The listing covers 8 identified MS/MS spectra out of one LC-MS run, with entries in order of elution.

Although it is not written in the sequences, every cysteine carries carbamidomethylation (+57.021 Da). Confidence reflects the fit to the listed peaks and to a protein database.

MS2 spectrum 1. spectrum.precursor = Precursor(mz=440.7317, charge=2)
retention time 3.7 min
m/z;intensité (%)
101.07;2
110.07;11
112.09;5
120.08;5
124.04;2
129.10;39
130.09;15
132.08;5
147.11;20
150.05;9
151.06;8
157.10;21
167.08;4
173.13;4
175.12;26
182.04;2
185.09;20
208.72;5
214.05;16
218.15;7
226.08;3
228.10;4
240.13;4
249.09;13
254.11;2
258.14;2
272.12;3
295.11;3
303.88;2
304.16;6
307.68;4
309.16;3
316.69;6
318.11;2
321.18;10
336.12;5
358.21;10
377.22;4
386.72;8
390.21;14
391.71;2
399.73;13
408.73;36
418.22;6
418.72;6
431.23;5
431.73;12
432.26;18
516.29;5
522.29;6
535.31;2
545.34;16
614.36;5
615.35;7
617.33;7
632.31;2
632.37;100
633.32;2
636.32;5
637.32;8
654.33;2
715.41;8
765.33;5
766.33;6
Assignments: 175.12 y1 +R | 304.16 y2 +E | 432.26 y3 +K | 545.34 y4 +I | 632.37 y5 +S | 316.69 y5^2 | 390.21 y6^2 +M(+15.99) | 249.09 b2 +TM(+15.99) | 336.12 b3 +S | 614.36 y5-H2O | 615.35 y5-NH3 | 307.68 y5-H2O^2 | 715.41 y6-CH4SO | 358.21 y6-CH4SO^2 | 185.09 b2-CH4SO | 272.12 b3-CH4SO | 318.11 b3-H2O | 408.73 p-CH4SO^2 | 431.73 p-H2O^2 | 112.09 R-NH3 immonium
Interpretation: TM(+15.99)SIKER [confident]

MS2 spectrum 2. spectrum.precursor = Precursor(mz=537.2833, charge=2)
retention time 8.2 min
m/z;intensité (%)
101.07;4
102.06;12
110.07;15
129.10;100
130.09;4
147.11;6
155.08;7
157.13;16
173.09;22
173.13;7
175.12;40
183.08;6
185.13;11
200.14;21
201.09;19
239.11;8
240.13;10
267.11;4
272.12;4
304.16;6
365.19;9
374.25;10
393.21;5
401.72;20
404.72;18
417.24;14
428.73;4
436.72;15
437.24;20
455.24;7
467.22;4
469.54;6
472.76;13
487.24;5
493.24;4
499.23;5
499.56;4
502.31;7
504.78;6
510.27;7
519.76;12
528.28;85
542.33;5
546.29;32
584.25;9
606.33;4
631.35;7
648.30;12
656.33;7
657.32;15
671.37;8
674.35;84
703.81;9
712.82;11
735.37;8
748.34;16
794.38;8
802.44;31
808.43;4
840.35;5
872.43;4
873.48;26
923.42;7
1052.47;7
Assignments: 175.12 y1 +R | 304.16 y2 +E | 417.24 y3 +L | 546.29 y4 +E | 674.35 y5 +Q | 802.44 y6 +K | 401.72 y6^2 | 873.48 y7 +A | 437.24 y7^2 | 472.76 y8^2 +A | 201.09 b2 +EA | 272.12 b3 +A | 528.28 b5 +KQ | 657.32 b6 +E | 656.33 y5-H2O | 393.21 y6-NH3^2 | 428.73 y7-NH3^2 | 183.08 b2-H2O | 510.27 b5-H2O | 102.06 a1 | 173.09 a2 | 200.14 internal AK | 101.07 Q immonium
Interpretation: EAAKQELER [confident]

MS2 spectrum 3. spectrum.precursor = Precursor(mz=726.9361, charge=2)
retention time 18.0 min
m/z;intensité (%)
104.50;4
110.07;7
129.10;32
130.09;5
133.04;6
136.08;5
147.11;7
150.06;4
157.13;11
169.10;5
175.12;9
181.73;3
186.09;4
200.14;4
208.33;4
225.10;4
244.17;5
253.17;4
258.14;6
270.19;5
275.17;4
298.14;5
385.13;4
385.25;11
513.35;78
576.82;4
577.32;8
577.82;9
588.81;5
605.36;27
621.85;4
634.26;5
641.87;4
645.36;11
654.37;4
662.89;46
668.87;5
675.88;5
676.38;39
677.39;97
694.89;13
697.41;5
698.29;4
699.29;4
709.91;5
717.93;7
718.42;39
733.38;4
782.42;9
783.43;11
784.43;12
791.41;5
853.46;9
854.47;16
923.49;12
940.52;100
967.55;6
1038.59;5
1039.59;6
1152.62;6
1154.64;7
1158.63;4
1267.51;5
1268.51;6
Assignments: 147.11 y1 +K | 244.17 y2 +P | 513.35 y4 +IR | 270.19 b2 +RL | 940.52 b8 | 605.36 b10^2 +IR | 129.10 y1-H2O | 130.09 y1-NH3 | 253.17 b2-NH3 | 923.49 b8-NH3 | 645.36 b11-NH3^2 | 717.93 p-H2O^2 | 718.42 p-NH3^2
Interpretation: RLKAELNDIRPK [probable]

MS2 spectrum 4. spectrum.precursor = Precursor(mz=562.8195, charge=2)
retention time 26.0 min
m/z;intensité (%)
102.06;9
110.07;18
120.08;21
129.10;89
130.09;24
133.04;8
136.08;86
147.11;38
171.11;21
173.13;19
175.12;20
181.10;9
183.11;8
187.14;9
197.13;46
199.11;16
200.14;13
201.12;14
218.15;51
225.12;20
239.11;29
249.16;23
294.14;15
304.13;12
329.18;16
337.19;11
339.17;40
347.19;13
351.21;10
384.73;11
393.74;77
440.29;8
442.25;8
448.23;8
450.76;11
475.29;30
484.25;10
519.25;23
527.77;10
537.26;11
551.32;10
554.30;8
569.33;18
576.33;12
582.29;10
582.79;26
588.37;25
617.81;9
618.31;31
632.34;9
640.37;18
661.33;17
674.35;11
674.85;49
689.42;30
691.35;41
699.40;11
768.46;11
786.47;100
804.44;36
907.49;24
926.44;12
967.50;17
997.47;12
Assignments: 147.11 y1 +K | 218.15 y2 +A | 347.19 y3 +E | 475.29 y4 +K | 588.37 y5 +L | 689.42 y6 +T | 786.47 y7 +P | 393.74 y7^2 | 450.76 y8^2 +N | 225.12 b2 +(-17.03)-QL | 339.17 b3 +N | 537.26 b5 +PT | 907.49 b8 +LKE | 129.10 y1-H2O | 130.09 y1-NH3 | 200.14 y2-H2O | 201.12 y2-NH3 | 329.18 y3-H2O | 768.46 y7-H2O | 384.73 y7-H2O^2 | 442.25 y8-NH3^2 | 519.25 b5-H2O | 632.34 b6-H2O | 197.13 a2 | 171.11 internal PT-CO | 181.10 internal PT-H2O | 199.11 internal PT | 440.29 internal PTLK | 569.33 internal PTLKE | 640.37 internal PTLKEA | 102.06 E immonium
Interpretation: (-17.03)-QLNPTLKEAK [confident]

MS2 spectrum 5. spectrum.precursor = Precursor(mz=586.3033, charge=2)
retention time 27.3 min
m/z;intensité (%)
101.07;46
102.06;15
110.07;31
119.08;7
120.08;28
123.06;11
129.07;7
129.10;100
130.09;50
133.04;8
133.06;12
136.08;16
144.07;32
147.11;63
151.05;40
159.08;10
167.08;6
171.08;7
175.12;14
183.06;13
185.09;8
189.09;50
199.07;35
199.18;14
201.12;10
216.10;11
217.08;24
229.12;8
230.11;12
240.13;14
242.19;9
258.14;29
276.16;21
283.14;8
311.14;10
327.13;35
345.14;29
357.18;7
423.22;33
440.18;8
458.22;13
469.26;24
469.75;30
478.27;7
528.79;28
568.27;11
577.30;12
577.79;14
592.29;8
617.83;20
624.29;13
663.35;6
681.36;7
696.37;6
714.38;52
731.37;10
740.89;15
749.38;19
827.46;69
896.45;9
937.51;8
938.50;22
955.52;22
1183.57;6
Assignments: 147.11 y1 +K | 276.16 y2 +E | 423.22 y3 +F | 714.38 y5 +KY | 827.46 y6 +L | 955.52 y7 +Q | 478.27 y7^2 | 528.79 y8^2 +T | 217.08 b2 +DT | 345.14 b3 +Q | 458.22 b4 +L | 749.38 b6 +KY | 896.45 b7 +F | 129.10 y1-H2O | 130.09 y1-NH3 | 258.14 y2-H2O | 568.27 y4-H2O | 696.37 y5-H2O | 937.51 y7-H2O | 938.50 y7-NH3 | 469.26 y7-H2O^2 | 469.75 y7-NH3^2 | 199.07 b2-H2O | 327.13 b3-H2O | 731.37 b6-H2O | 189.09 a2 | 577.30 p-H2O^2 | 577.79 p-NH3^2 | 230.11 internal TQ | 242.19 internal LK | 283.14 internal YF-CO | 311.14 internal YF | 440.18 internal YFE | 101.07 Q immonium | 102.06 E immonium | 120.08 F immonium | 136.08 Y immonium
Interpretation: DTQLKYFEK [confident]

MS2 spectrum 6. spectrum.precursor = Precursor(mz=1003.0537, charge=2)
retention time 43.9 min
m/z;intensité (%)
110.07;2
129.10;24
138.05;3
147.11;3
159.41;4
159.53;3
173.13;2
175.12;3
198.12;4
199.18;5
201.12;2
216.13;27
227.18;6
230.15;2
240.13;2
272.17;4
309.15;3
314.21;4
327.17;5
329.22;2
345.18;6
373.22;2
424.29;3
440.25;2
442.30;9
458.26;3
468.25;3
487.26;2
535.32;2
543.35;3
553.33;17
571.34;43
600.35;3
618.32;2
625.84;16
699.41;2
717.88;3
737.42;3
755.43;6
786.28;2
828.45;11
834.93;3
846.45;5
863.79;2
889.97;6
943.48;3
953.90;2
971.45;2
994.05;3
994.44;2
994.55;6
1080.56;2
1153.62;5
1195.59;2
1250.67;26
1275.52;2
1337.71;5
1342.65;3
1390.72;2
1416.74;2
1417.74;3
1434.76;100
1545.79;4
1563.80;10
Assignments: 175.12 y1 +R | 272.17 y2 +P | 373.22 y3 +T | 487.26 y4 +N | 600.35 y5 +I | 699.41 y6 +V | 828.45 y7 +E | 943.48 y8 +D | 1153.62 y10 +PI | 1250.67 y11 +P | 625.84 y11^2 | 1337.71 y12 +S | 1434.76 y13 +P | 717.88 y13^2 | 1563.80 y14 +E | 846.45 y15^2 +K | 889.97 y16^2 +S | 227.18 b2 +LL | 314.21 b3 +S | 442.30 b4 +K | 571.34 b5 +E | 755.43 b7 +PS | 1416.74 y13-H2O | 1417.74 y13-NH3 | 1545.79 y14-H2O | 424.29 b4-H2O | 553.33 b5-H2O | 737.42 b7-H2O | 199.18 a2 | 543.35 a5 | 994.05 p-H2O^2 | 173.13 internal LS-CO | 198.12 internal SK-H2O | 201.12 internal LS | 216.13 internal SK | 327.17 internal SKE-H2O | 329.22 internal LSK | 345.18 internal SKE | 458.26 internal LSKE | 994.55 p-H2O^2 M+1
Interpretation: LLSKEPSPPIDEVINTPR [confident]

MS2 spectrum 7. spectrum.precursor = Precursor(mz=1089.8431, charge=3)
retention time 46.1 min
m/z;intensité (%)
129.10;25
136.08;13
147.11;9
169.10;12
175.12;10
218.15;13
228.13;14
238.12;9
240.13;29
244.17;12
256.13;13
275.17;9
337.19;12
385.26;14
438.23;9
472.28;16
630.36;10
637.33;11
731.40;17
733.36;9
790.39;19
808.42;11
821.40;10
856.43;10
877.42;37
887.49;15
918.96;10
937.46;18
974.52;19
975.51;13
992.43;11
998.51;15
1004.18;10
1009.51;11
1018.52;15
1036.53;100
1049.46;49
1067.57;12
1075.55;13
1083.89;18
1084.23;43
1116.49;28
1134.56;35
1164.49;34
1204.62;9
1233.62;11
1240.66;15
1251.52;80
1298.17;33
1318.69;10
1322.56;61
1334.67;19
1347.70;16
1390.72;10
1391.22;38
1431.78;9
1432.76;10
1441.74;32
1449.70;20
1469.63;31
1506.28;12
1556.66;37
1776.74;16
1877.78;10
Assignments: 175.12 y1 +R | 385.26 y3 +PL | 472.28 y4 +S | 733.36 y6 +TC | 790.39 y7 +G | 877.42 y8 +S | 1049.46 y10 +GD | 1164.49 y11 +D | 1251.52 y12 +S | 1322.56 y13 +A | 1469.63 y14 +F | 1556.66 y15 +S | 1776.74 y17 +GY | 1877.78 y18 +T | 1116.49 y22^2 | 808.42 b7 | 937.46 b8 +E | 1036.53 b9 +V | 1204.62 b11 +PA | 1390.72 b13 +SV | 856.43 b16^2 +TGY | 228.13 y4-NH3^2 | 1018.52 b9-H2O | 637.33 b12-H2O^2 | 169.10 internal PA | 238.12 internal PAS-H2O | 256.13 internal PAS | 136.08 Y immonium
Interpretation: SKKYSDVEVPASVTGYSFASDGDSGTCSPLR [confident]

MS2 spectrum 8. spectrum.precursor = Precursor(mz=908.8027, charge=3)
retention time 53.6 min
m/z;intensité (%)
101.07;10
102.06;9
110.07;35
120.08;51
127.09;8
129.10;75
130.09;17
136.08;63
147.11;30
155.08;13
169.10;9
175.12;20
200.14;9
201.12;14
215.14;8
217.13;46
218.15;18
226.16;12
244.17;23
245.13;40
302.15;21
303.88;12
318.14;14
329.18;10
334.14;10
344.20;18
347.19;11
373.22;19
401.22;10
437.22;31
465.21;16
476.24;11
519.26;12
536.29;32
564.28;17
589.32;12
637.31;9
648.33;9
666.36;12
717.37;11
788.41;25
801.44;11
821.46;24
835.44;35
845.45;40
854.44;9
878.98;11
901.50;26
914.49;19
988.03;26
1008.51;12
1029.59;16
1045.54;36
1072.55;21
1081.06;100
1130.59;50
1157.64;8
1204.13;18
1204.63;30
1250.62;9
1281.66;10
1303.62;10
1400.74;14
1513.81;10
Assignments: 147.11 y1 +K | 218.15 y2 +A | 347.19 y3 +E | 476.24 y4 +E | 589.32 y5 +L | 717.37 y6 +Q | 788.41 y7 +A | 901.50 y8 +L | 1029.59 y9 +K | 1157.64 y10 +Q | 1400.74 y12 +NE | 1513.81 y13 +L | 821.46 y14^2 +K | 878.98 y15^2 +D | 914.49 y16^2 +A | 988.03 y17^2 +F | 1045.54 y18^2 +D | 1081.06 y19^2 +A | 1130.59 y20^2 +V | 1204.13 y21^2 +F | 835.44 y22^3 +P | 854.44 y23^3 +G | 318.14 b3 +YGP | 465.21 b4 +F | 564.28 b5 +V | 129.10 y1-H2O | 130.09 y1-NH3 | 200.14 y2-H2O | 201.12 y2-NH3 | 329.18 y3-H2O | 1072.55 y19-NH3^2 | 437.22 a4 | 536.29 a5 | 127.09 internal GP-CO | 155.08 internal GP | 217.13 internal PF-CO | 245.13 internal PF | 302.15 internal GPF | 334.14 internal ADF | 344.20 internal PFV | 401.22 internal GPFV | 101.07 Q immonium | 102.06 E immonium | 120.08 F immonium | 136.08 Y immonium | 1204.63 y21^2 M+1
Interpretation: YGPFVADFADKLNEQKLAQLEEAK [confident]

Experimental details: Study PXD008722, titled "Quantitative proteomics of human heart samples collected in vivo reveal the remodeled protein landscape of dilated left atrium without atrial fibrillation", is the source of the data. The specimen is from Homo sapiens. Sample details: material: right atrium biopsy; clinical group: mitral valve regurgitation; fraction: 4. The proteins had been digested by trypsin. Instrument used: Q Exactive. Fragmentation used: HCD.